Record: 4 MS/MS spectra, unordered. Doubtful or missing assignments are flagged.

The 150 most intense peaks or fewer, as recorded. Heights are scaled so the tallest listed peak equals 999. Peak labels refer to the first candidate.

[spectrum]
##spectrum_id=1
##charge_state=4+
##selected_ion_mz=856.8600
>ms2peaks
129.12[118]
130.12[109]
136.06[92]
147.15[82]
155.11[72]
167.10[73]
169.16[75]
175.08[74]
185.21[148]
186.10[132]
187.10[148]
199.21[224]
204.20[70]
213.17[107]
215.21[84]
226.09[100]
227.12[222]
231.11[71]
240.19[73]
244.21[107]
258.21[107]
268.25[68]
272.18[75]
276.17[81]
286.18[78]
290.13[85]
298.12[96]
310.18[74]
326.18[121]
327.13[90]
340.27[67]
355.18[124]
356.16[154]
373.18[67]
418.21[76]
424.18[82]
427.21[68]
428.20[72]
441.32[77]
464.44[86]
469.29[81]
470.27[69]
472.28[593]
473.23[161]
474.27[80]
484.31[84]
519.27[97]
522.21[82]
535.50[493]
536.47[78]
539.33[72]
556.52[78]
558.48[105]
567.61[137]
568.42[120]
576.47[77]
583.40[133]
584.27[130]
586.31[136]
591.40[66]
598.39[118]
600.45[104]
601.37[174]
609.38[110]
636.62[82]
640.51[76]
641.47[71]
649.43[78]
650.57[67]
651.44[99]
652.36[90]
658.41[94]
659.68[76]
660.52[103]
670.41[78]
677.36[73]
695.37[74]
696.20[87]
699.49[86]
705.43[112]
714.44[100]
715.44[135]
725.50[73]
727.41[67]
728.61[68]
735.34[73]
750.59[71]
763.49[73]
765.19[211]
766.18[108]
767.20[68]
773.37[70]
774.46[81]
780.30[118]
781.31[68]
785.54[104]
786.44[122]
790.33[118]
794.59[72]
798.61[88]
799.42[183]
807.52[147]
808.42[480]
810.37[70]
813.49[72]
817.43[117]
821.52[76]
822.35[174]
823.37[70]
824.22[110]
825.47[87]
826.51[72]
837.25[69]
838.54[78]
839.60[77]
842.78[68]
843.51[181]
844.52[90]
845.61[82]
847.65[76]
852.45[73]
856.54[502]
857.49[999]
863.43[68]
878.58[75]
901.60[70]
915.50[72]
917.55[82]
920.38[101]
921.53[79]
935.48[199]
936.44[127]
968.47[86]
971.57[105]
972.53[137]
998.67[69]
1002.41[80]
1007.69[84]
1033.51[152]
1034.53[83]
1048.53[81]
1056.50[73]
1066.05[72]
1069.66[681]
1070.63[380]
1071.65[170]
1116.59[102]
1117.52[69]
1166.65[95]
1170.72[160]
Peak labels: y1 at 147.15; y2 at 276.17; y4 at 472.28; y5 at 601.37; y6 at 714.44; y7 at 843.51; y8 at 972.53; y9 at 1069.66; y9++ at 535.50; y10 at 1170.72; b2 at 155.11; b3 at 226.09; b4 at 355.18; b5 at 522.21; b8 at 863.43; b9 at 920.38; b10 at 1033.51; b8-H3PO4 at 765.19; b9-H3PO4 at 822.35; b10-H3PO4 at 935.48; y4 M+1 at 473.23; b8-H3PO4 M+1 at 766.18; b9-H3PO4 M+1 at 823.37; y7 M+1 at 844.52; b10-H3PO4 M+1 at 936.44; b10 M+1 at 1034.53; y9 M+1 at 1070.63
Top candidate: GPAES(ph)PDEGITTTEGEGEC(cam)EQTPEELEPVEK 85%; else GPAESPDEGITTTEGEGEC(cam)EQT(ph)PEELEPVEK 5%

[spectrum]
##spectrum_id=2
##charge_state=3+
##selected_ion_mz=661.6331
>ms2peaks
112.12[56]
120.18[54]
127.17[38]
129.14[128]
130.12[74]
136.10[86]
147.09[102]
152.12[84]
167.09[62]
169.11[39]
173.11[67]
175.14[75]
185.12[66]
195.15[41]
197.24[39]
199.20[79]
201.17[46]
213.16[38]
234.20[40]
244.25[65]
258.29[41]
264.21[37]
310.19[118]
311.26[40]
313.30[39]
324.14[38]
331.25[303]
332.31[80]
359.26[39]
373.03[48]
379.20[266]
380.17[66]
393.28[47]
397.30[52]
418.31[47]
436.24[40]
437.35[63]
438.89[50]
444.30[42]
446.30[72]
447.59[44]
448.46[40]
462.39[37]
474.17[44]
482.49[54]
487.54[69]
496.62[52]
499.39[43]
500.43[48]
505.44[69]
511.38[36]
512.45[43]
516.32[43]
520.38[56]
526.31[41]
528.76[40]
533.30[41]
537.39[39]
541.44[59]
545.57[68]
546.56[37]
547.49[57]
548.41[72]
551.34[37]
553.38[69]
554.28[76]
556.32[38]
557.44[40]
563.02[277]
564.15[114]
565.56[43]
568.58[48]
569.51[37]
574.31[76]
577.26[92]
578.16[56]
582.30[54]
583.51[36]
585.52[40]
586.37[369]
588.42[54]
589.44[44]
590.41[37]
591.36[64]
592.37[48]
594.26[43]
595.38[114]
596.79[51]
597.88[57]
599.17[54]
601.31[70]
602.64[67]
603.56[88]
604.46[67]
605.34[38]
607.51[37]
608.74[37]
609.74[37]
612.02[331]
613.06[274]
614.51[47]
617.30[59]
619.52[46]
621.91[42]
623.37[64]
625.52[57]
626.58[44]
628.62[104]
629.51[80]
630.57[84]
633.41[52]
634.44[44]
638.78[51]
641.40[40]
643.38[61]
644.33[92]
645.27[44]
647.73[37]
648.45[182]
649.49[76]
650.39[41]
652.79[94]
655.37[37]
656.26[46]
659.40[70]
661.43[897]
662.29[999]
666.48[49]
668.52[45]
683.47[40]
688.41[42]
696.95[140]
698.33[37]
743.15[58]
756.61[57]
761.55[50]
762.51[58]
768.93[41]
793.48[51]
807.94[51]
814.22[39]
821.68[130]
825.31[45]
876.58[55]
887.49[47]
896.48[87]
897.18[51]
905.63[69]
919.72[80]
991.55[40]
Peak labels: y1 at 147.09; y2 at 234.20; y3 at 331.25; y4 at 444.30; y5 at 591.36; y6 at 648.45; y7 at 761.55; y8 at 876.58; y8++ at 438.89; y9 at 991.55; b3 at 393.28; b5 at 595.38; b9++ at 554.28; b10++ at 612.02; b11++ at 668.52; b12++ at 696.95; b10-H3PO4++ at 563.02; b5-H2O or y16-H3PO4+++ at 577.26; Imm-F at 120.18; y6 M+1 at 649.49
Top candidate: RVHSDS(ph)ETDDIGFIPSK 75%; else RVHS(ph)DSETDDIGFIPSK 20%

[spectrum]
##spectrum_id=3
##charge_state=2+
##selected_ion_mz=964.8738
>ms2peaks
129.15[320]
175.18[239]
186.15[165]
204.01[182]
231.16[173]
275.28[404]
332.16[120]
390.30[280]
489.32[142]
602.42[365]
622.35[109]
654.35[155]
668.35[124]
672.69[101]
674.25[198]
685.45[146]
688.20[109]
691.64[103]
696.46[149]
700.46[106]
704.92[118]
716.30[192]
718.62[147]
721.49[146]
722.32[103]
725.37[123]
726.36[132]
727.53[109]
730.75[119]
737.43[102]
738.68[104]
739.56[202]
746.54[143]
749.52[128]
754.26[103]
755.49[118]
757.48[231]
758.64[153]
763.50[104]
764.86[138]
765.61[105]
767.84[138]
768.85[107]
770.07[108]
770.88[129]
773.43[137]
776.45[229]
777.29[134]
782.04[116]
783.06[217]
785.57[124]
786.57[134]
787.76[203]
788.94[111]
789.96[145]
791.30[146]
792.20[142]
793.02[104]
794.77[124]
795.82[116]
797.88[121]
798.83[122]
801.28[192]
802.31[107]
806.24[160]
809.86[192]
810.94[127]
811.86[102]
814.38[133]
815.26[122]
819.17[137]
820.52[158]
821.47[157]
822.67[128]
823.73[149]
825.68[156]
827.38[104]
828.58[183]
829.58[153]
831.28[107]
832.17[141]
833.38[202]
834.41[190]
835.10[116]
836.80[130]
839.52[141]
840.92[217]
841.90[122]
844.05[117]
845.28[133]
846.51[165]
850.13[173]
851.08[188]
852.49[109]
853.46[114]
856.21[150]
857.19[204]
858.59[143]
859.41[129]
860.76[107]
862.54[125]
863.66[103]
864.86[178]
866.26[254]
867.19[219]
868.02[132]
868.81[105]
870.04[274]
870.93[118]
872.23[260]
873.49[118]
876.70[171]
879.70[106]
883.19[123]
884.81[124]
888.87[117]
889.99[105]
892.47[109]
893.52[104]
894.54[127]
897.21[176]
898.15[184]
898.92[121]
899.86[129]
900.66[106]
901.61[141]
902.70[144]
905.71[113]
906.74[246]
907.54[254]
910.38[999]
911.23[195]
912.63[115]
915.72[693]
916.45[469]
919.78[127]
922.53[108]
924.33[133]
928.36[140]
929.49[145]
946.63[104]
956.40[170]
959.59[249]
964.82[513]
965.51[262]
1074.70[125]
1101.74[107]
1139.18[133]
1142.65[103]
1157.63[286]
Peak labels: y3 at 275.28; y4 at 390.30; y6 at 602.42; y7 at 716.30; y8 at 773.43; y10 at 959.59; b2 at 231.16; b4 at 489.32; y1-H2O at 129.15; y12-H3PO4 at 1157.63; b7-H3PO4 at 757.48; b9-H3PO4 at 929.49; a3 at 332.16; a7 at 827.38; prec-H3PO4++ at 915.72
Top candidate: TEEEGKT(ph)DGEGNPDDGAK 98%

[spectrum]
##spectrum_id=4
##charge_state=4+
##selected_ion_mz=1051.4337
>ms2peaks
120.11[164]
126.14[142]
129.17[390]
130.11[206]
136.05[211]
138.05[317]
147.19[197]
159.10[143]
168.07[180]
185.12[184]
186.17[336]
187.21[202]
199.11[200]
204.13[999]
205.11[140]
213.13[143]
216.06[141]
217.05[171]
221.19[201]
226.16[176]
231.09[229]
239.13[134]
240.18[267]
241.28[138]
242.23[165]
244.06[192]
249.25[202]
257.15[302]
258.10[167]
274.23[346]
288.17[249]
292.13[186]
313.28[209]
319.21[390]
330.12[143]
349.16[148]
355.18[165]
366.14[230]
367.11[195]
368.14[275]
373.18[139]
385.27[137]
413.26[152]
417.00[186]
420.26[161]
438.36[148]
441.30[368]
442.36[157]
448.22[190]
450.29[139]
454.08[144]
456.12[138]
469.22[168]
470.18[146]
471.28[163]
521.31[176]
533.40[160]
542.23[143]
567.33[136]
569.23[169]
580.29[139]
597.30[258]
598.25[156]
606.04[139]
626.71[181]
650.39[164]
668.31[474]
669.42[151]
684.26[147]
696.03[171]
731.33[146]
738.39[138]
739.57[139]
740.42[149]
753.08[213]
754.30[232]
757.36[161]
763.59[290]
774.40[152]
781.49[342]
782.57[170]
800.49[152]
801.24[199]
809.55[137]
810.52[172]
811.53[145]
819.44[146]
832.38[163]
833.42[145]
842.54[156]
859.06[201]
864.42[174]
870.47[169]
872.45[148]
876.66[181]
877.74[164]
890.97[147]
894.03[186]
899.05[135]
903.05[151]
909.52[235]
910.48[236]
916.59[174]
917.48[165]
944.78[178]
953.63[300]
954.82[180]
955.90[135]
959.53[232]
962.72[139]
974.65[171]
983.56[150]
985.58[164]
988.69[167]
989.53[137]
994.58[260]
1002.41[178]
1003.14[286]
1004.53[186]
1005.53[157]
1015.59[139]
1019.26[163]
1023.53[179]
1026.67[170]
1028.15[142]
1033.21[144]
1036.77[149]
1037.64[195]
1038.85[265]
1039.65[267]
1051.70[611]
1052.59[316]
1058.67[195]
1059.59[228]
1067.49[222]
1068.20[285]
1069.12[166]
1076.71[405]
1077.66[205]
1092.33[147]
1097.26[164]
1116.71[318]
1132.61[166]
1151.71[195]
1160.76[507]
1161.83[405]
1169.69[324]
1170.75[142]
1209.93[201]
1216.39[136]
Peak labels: y1 at 147.19; y2 at 204.13; y3 at 319.21; y4 at 448.22; y7 at 832.38; y9 at 1004.53; y19++ at 1059.59; y21++ at 1116.71; b2 at 249.25; b4 at 469.22; b5 at 597.30; b6 at 668.31; b7 at 781.49; b8 at 909.52; b9 at 1037.64; y1-H2O at 129.17; y2-H2O at 186.17; y18-H3PO4++ at 953.63; y23-H3PO4++ at 1160.76; a2 at 221.19; Imm-F at 120.11; Imm-Y at 136.05; b6 M+1 at 669.42; b7 M+1 at 782.57
Top candidate: FTGYQAIQQQSSSETEGEGGNTADAS(ph)SEEEGDRVEEDGK 50%; else FTGYQAIQQQSSSETEGEGGNTADASS(ph)EEEGDRVEEDGK 30%; else FTGYQAIQQQSSSETEGEGGNT(ph)ADASSEEEGDRVEEDGK 15%

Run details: Taxonomy: Homo sapiens. Spectrometer: Orbitrap Fusion Lumos. Low-resolution MS/MS; allow 0.5 m/z on fragment masses.